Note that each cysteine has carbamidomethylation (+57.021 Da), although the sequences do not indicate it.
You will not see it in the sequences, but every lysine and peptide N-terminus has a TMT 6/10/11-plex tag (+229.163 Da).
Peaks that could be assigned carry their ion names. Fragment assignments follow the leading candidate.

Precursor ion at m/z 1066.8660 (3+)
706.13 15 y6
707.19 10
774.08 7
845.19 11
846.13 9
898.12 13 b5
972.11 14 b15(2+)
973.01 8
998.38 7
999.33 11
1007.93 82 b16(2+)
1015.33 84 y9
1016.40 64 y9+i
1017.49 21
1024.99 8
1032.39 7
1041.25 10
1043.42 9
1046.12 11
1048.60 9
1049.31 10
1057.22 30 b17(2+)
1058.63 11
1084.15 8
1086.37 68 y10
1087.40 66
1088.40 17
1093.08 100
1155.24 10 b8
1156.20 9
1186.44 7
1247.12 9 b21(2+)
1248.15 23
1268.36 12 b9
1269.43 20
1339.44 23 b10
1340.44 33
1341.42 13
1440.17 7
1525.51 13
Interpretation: FDDYQGSLLAGQCEEAVAPLVTSTIER, 90%
Mods: only the fixed ones; Molecular formula: C136[13C]4H221N34[15N]O48S; Theoretical neutral mass: 3197.5753 Da; Precursor mass error: +0.3 ppm; Matched intensity: 47%; Backbone bonds with an ion: 9 of 26; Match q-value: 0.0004; Protein match: LanC-like protein 3 (Lancl3, Q8CD19); Protein's organism: Mus musculus; Neutral mass: 3197.576 Da

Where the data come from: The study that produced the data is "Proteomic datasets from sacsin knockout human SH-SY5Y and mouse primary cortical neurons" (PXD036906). The analysed material came from Mus musculus. The enzyme used for digestion was trypsin. Fragmentation used: CID. Fragment masses are of low resolution, good to about 0.5 m/z.